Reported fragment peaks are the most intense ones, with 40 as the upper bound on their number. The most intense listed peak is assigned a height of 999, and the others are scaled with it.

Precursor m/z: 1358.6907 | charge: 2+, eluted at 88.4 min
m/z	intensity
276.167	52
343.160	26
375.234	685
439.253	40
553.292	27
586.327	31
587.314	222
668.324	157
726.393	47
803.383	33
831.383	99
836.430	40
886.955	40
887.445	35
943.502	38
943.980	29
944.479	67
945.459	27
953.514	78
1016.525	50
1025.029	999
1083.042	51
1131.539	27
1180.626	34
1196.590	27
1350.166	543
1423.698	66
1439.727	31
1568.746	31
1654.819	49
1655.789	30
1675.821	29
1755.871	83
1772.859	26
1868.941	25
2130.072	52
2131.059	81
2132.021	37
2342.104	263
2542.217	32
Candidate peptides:
1. [Gln->pyro-Glu]-QTILNDYITSQQMQVNLRPDVTR (confidence 90%)
Mods: cyclisation to pyroglutamate on the N-terminus
Chemical formula: C116H190N34O39S
Monoisotopic mass: 2715.3650 Da
Error: +0.7 ppm
Intensity explained: 89%
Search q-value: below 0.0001
Protein: Nuclear receptor corepressor 1 (Ncor1, Q60974)
Residues: 1617-1639
Neutral mass: 2715.367 Da
Peak annotations: 276.167 = y2+, 343.160 = int. LND, 375.234 = y3+, 439.253 = b4+, 553.292 = b5+, 587.314 = y5+, 668.324 = b6+, 726.393 = y6-NH3+, 831.383 = b7+, 836.430 = y14++, 886.955 = y15++, 943.502 = y16++, 944.479 = b8+, 953.514 = y8-NH3+, 1016.525 = y17-NH3++, 1025.029 = y17++, 1180.626 = y10-NH3+, 1350.166 = precursor-NH3++, 1439.727 = y12-NH3+, 1654.819 = y14-NH3+, 1755.871 = y15-NH3+, 1868.941 = y16-NH3+, 2130.072 = b18+, 2131.059 = b18+ 13C, 2342.104 = b20+, 2542.217 = b22+

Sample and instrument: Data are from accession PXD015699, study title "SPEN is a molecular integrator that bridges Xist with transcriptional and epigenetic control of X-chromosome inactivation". Species sampled: Mus musculus. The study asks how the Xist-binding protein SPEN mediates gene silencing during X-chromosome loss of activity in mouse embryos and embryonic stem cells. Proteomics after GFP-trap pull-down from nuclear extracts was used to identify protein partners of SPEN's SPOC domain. Recorded for this sample: material: nuclear extract; extract: GFP-trap immunoprecipitate. Protein cleavage by trypsin. Spectra were recorded on Q Exactive HF-X using HCD fragmentation.